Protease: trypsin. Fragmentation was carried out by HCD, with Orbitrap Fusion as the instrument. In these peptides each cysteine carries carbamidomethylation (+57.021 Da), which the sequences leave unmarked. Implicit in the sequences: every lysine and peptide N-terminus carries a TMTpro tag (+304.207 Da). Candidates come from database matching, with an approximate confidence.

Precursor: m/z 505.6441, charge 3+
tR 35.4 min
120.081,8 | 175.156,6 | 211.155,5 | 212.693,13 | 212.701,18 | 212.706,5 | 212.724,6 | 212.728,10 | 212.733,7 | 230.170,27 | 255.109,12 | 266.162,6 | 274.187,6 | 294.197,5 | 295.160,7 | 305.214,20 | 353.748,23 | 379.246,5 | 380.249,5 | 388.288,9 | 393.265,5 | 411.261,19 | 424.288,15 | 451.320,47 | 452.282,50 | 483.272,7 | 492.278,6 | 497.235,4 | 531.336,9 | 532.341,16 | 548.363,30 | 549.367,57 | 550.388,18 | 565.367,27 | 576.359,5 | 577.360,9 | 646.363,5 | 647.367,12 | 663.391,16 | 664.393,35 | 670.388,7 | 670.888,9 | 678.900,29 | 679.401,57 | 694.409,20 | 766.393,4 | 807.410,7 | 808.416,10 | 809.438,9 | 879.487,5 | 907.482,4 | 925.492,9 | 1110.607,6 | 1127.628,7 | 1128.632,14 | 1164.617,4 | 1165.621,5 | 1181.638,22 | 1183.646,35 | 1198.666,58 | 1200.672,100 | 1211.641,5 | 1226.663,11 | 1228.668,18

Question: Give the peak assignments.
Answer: y(1) 451.32 | y(2) 550.39 | y(3)^2+ 353.75 | y(4)^2+ 411.26 | b(1) 452.28 | b(2) 565.37 | b(3) 694.41 | b(4) 809.44 | b(5)^2+ 483.27 | a(1) 424.29 | immonium F 120.08 | intact tag 305.21

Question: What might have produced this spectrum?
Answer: FIEDRVK - confident, 99%